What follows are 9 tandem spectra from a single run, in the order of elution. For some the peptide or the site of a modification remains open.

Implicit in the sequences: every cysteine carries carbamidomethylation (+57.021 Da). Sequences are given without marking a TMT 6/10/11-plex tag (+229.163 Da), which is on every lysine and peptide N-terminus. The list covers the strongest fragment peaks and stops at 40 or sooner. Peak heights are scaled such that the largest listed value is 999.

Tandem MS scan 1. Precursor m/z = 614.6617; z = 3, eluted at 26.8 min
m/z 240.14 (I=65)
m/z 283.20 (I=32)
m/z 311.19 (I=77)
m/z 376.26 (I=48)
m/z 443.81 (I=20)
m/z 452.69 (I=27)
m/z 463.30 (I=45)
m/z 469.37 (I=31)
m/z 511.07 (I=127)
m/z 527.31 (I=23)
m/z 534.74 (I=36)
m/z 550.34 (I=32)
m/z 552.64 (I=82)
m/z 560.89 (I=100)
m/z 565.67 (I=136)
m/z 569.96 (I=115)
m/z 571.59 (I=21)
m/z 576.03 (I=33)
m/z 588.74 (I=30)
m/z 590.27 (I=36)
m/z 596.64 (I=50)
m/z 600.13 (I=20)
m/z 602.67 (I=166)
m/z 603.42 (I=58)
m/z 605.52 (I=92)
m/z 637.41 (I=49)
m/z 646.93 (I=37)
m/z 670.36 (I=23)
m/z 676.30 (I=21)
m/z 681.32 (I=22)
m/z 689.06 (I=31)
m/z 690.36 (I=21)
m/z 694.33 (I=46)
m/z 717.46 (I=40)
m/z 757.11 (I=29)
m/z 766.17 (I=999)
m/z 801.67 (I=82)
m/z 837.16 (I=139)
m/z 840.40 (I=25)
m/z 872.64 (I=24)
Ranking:
1) QALQST[Phospho]PLGSSSK (70%)
2) QALQS[Phospho]TPLGSSSK (20%)
Neutral mass: 1840.963 Da
Annotation, taking the likeliest candidate: 565.67 = b8-H2O++, 637.41 = y4, 376.26 = y1, 694.33 = y5, 463.30 = y2, 646.93 = b10++, 550.34 = y3, 469.37 = b7-H3PO4++, 452.69 = y7++, 840.40 = b6-H3PO4, 670.36 = b4, 681.32 = b11-H2O++, 690.36 = b11++

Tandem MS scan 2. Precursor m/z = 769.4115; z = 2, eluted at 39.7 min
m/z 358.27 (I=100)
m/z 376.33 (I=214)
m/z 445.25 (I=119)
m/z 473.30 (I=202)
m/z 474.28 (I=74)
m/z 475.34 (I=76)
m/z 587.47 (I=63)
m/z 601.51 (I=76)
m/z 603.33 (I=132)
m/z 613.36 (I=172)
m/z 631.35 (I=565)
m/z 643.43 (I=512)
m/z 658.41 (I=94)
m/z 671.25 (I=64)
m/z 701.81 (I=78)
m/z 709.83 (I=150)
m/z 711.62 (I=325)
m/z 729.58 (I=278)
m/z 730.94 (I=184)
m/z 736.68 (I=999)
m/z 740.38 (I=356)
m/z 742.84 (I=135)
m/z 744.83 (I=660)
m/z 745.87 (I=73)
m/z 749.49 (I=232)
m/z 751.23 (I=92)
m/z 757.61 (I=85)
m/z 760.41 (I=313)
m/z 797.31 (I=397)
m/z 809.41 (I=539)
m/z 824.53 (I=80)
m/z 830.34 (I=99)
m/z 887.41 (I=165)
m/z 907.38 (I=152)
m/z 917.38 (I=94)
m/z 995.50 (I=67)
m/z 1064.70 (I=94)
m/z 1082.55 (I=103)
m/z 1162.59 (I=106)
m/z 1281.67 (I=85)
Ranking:
1) QSWPS[Phospho]PAVK (99%)
Molecular formula: C62[13C]8H111N14[15N]2O20P; Neutral mass: 1536.808 Da; Order not shown by the fragments: P4-S5, P6-A7
Annotation: 631.35 = b3, 809.41 = y6-H3PO4, 643.43 = y4, 797.31 = b5-H3PO4, 760.41 = p-H2O++, 376.33 = y1, 613.36 = b3-H2O, 907.38 = y6, 603.33 = a3, 445.25 = b2, 1162.59 = b8, 1082.55 = y8-H3PO4, 358.27 = b1, 1064.70 = b8-H3PO4, 475.34 = y2, 995.50 = y7-H3PO4

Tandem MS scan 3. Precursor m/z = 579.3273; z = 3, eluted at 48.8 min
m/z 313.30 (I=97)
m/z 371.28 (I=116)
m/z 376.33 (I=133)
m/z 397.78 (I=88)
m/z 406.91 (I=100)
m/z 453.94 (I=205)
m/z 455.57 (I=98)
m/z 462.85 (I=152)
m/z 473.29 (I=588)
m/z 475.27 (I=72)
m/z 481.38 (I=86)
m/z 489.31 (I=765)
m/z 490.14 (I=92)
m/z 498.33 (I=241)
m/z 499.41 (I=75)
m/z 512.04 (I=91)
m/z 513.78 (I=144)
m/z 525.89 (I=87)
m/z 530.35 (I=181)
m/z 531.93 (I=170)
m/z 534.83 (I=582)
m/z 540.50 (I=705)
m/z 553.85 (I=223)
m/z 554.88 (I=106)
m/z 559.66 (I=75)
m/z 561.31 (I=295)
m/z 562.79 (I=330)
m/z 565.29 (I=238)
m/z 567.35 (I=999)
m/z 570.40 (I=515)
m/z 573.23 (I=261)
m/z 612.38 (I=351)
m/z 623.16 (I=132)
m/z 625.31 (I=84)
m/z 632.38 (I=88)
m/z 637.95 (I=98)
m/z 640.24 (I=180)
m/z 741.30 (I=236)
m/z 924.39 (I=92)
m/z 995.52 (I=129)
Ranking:
1) AVVLPGGTATS[Phospho]PK (98%)
Molecular formula: C69[13C]8H133N16[15N]2O24P; Neutral mass: 1734.960 Da; Order not shown by the fragments: A1-L4, P5-T8
Annotation: 489.31 = b9-H2O++, 473.29 = y2, 570.40 = y10-H3PO4++, 612.38 = b4, 562.79 = y9++, 573.23 = p-H2O+++, 498.33 = b9++, 741.30 = y4, 553.85 = y9-H2O++, 453.94 = b8-H2O++, 640.24 = y3, 462.85 = b8++, 513.78 = y9-H3PO4++, 376.33 = y1, 995.52 = b9, 371.28 = y4++, 406.91 = y5++, 924.39 = b8, 481.38 = b3-H2O

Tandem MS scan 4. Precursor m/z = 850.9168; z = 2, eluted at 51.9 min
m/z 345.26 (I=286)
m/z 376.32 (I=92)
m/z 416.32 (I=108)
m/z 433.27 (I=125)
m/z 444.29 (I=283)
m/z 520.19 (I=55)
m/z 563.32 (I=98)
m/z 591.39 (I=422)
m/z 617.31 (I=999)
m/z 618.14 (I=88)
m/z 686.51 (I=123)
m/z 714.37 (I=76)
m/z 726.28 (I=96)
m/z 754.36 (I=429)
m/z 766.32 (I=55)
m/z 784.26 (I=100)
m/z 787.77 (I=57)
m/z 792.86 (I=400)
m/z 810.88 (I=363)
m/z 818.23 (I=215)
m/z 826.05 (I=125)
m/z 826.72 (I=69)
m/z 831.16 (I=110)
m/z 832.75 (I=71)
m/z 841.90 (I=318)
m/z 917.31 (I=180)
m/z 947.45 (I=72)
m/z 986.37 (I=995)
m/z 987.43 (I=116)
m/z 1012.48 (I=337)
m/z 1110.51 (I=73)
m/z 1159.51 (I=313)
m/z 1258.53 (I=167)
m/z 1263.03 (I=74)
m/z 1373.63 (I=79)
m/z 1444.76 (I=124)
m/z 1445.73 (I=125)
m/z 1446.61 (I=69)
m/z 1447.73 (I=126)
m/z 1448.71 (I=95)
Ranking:
1) DVFYYS[Phospho]PSGK (99%)
Molecular formula: C71[13C]8H116N13[15N]2O24P; Neutral mass: 1699.819 Da; Order not shown by the fragments: none
Annotation: 617.31 = y4, 986.37 = b6-H3PO4, 754.36 = b4, 591.39 = b3, 1012.48 = y7-H3PO4, 841.90 = p-H2O++, 1159.51 = y8-H3PO4, 345.26 = b1, 444.29 = b2, 917.31 = b5, 1258.53 = y9-H3PO4, 433.27 = y2, 686.51 = y5-H3PO4, 987.43 = b6-H3PO4 isotope, 416.32 = a2 or y2-NH3, 784.26 = y5, 563.32 = a3, 726.28 = a4, 376.32 = y1, 618.14 = y4 isotope, 1110.51 = y7, 947.45 = y6, 520.19 = y3, 766.32 = y5-H2O

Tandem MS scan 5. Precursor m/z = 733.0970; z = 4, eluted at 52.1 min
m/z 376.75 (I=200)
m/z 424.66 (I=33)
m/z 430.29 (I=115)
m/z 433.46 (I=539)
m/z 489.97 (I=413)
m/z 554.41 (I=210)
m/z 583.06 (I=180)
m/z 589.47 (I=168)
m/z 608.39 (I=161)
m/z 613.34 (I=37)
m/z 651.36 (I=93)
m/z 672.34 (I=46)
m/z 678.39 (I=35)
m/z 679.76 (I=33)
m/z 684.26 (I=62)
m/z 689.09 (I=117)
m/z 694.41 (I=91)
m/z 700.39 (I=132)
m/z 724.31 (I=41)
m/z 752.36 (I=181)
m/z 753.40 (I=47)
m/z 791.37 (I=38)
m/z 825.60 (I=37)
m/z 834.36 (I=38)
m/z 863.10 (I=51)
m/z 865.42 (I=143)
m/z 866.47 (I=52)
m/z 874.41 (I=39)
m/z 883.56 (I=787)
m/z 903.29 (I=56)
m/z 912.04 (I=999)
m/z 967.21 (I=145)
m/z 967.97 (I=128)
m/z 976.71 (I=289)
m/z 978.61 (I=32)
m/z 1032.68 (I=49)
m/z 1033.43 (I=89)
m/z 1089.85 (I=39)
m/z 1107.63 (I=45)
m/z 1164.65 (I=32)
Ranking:
1) SLPPQLLEGPSSPSQTPSSHDS[Phospho]DTR (25%)
2) SLPPQLLEGPSSPSQT[Phospho]PSSHDSDTR (20%)
3) SLPPQLLEGPSSPSQTPSS[Phospho]HDSDTR (15%)
4) SLPPQLLEGPSSPSQTPSSHDSDT[Phospho]R (10%)
Neutral mass: 2928.359 Da
Annotation, taking the likeliest candidate: 912.04 = y17++, 883.56 = y16++, 433.46 = b6++, 489.97 = b7++, 976.71 = y18++, 554.41 = b8++, 376.75 = b5++, 752.36 = b5, 589.47 = y16+++, 608.39 = y17+++, 967.21 = y8-NH3 or y18-H2O++, 865.42 = b6, 689.09 = y19+++, 430.29 = b2, 651.36 = y18+++, 866.47 = b6 isotope, 863.10 = y17-H3PO4++, 753.40 = b5 isotope, 1107.63 = b8, 791.37 = y14++, 1164.65 = b9, 978.61 = b7

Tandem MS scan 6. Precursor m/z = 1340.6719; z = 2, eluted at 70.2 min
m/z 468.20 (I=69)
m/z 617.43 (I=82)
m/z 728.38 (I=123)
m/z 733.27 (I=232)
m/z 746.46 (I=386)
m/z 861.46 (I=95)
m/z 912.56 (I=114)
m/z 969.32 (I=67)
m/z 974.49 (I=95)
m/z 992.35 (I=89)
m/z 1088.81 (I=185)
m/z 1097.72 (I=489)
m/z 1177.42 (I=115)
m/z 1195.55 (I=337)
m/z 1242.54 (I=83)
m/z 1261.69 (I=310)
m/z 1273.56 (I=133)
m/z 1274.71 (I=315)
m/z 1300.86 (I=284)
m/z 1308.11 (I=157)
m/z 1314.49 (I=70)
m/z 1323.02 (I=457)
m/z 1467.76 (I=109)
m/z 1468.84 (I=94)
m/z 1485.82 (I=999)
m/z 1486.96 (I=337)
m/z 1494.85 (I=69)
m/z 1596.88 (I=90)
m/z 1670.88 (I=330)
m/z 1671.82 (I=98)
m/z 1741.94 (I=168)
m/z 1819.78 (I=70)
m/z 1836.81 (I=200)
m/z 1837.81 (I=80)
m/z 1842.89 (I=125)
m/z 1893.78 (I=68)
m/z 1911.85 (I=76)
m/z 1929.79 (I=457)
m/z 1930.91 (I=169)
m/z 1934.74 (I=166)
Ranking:
1) AS[Phospho]PSVSTAGQPNWNLDEQLK (90%)
Molecular formula: C108[13C]8H185N28[15N]2O40P; Neutral mass: 2679.329 Da; Order not shown by the fragments: A1-S2, P3-S6, G9-Q10, P11-N12, Q18-K20
Annotation: 1485.82 = y10, 1097.72 = b10-H3PO4, 746.46 = y4, 1486.96 = y10 isotope, 1195.55 = b10, 1670.88 = y12, 1274.71 = y8, 733.27 = b5-H2O, 1836.81 = b16-H3PO4, 1088.81 = y7, 1741.94 = y13, 1934.74 = b16, 1842.89 = y14, 728.38 = y4-H2O, 1177.42 = b10-H2O, 912.56 = b8-H3PO4, 1467.76 = y10-H2O, 1671.82 = y12 isotope, 861.46 = y5, 974.49 = y6, 1468.84 = y10-H2O isotope, 1596.88 = y11-NH3, 992.35 = b8-H2O, 617.43 = y3, 1837.81 = b16-H3PO4 isotope, 1911.85 = y15-H2O, 1819.78 = b15, 468.20 = b2, 1494.85 = b13-H3PO4

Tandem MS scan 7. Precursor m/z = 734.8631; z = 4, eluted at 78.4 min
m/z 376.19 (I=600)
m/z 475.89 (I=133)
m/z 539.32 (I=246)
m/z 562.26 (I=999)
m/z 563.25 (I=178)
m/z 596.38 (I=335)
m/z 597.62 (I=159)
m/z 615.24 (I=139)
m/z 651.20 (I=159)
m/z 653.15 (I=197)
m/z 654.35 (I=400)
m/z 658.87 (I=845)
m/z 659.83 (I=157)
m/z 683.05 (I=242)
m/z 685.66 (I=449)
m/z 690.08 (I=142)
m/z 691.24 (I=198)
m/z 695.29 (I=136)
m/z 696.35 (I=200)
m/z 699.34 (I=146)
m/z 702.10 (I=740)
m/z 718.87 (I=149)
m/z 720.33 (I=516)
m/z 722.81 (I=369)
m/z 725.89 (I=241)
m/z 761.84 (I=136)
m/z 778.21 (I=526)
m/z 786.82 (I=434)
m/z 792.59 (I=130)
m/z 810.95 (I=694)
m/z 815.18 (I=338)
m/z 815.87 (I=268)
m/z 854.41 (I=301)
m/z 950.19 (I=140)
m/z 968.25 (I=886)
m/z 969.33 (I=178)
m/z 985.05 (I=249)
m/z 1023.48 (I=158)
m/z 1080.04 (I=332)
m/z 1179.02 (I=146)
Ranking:
1) QS[Phospho]STPSAPELGQQPDVNISEWK (35%)
2) QSST[Phospho]PSAPELGQQPDVNISEWK (30%)
3) QSS[Phospho]TPSAPELGQQPDVNISEWK (25%)
Neutral mass: 2935.423 Da
Annotation, taking the likeliest candidate: 562.26 = y2, 968.25 = b7, 658.87 = y9++, 810.95 = b13++, 376.19 = y1, 778.21 = y4, 786.82 = y11++, 654.35 = b10++, 722.81 = y10++, 815.18 = y12++, 1080.04 = b18++, 985.05 = y15++, 683.05 = b11++, 691.24 = y3, 969.33 = b7 isotope, 563.25 = y2 isotope, 1023.48 = b17++, 1179.02 = b20-H2O++, 950.19 = b7-H2O, 615.24 = b4-H3PO4, 761.84 = b13-H3PO4++

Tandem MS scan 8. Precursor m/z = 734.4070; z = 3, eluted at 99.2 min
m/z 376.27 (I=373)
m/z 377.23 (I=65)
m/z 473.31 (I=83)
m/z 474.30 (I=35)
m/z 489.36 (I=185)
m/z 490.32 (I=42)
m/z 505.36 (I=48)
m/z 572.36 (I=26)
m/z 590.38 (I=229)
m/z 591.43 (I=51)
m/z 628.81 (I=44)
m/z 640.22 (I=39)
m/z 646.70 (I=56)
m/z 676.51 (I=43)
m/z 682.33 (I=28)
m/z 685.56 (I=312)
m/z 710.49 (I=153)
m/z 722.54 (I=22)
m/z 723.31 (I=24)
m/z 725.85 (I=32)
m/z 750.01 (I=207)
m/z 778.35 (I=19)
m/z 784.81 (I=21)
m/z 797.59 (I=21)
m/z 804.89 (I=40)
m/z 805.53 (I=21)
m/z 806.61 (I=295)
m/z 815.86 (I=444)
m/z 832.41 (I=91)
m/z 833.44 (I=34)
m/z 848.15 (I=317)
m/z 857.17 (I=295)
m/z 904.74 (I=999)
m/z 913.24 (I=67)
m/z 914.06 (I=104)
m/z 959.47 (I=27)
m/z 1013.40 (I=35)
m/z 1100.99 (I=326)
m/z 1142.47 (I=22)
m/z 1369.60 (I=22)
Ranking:
1) LSTS[Phospho]TTIENIEITIK (25%)
2) LSTSTT[Phospho]IENIEITIK (20%)
3) LSTST[Phospho]TIENIEITIK (20%)
4) LS[Phospho]TSTTIENIEITIK (20%)
Neutral mass: 2200.199 Da
Annotation, taking the likeliest candidate: 904.74 = b14-H2O++, 376.27 = y1, 848.15 = b13-H2O++, 685.56 = b10++, 806.61 = b12++, 857.17 = b13++, 590.38 = y3, 750.01 = b11++, 489.36 = y2, 832.41 = y5, 473.31 = y6++, 377.23 = y1 isotope, 591.43 = y3 isotope, 628.81 = b9++, 676.51 = b10-H2O++, 490.32 = y2 isotope, 1013.40 = b7, 833.44 = y5 isotope, 1369.60 = b10, 1142.47 = b8, 797.59 = b12-H2O++

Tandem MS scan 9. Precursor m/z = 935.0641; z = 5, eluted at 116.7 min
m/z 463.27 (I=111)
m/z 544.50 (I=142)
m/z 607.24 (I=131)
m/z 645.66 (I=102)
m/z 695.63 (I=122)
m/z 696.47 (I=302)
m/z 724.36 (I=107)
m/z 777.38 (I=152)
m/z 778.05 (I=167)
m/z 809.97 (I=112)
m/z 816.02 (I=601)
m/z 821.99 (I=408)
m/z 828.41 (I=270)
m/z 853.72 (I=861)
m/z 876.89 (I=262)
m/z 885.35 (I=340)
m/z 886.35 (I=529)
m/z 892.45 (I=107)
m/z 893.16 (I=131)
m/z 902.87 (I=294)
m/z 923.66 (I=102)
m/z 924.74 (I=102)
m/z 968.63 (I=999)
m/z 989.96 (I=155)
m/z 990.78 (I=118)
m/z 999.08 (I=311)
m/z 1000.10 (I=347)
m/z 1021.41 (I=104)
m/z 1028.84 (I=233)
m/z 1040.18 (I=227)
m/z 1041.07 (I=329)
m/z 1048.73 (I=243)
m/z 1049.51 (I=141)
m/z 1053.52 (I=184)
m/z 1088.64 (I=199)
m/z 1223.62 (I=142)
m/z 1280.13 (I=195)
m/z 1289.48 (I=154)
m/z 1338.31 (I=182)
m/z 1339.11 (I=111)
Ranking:
1) S[Phospho]PLPPEEEAKDEEEDQTLVNLDTYTSDLHFQVSK (85%)
2) SPLPPEEEAKDEEEDQT[Phospho]LVNLDTYTSDLHFQVSK (5%)
Molecular formula: C193[13C]12H320N44[15N]3O74P; Neutral mass: 4670.284 Da; Order not shown by the fragments: S1-L3, P4-L18, N20-L21, D22-T23, Y24-T25, S26-V32, S33-K34
Annotation, taking the likeliest candidate: 885.35 = y13++, 999.08 = y15++, 1048.73 = y16++, 1338.31 = b19++, 1289.48 = b19-H3PO4++ or y9, 777.38 = y11++, 544.50 = y7++ or y3-H2O, 607.24 = b3, 463.27 = y2, 645.66 = y9++

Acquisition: Organism of origin: Homo sapiens. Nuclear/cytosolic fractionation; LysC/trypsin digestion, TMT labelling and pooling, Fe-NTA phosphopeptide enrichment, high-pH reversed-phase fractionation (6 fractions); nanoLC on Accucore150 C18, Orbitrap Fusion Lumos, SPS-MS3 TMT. Digestion enzyme: trypsin. Instrument: Orbitrap Fusion Lumos; fragmentation: CID. Expect fragment mass errors of up to 0.5 m/z.